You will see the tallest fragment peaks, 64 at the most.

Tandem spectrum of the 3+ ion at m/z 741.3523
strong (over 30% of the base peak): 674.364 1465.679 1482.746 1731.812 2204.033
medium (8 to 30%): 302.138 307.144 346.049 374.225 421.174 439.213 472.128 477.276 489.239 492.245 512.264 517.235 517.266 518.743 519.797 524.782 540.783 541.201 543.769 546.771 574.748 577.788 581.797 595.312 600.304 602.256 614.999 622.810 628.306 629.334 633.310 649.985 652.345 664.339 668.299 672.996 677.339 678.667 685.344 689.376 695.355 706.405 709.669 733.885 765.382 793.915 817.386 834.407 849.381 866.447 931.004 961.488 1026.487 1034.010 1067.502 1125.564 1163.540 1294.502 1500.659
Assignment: TSSSKVDESFGFFEGKDAQR (prob. 60%)
Observed mass: 2221.035 Da
Assigned peaks: {"y4": 489.24, "y6": 674.36, "y10++": 577.79, "y15": 1731.81, "y5-NH3": 600.30, "y13-NH3": 1500.66}

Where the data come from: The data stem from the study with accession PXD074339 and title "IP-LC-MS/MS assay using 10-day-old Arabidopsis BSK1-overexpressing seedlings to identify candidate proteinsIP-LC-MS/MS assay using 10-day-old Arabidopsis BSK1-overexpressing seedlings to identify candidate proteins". This one is from Arabidopsis thaliana. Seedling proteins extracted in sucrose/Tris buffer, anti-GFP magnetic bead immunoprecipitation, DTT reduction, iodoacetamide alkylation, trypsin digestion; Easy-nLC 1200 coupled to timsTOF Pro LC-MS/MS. Proteolysis: trypsin. Peptides were fragmented with CID and the spectra were recorded on timsTOF Pro.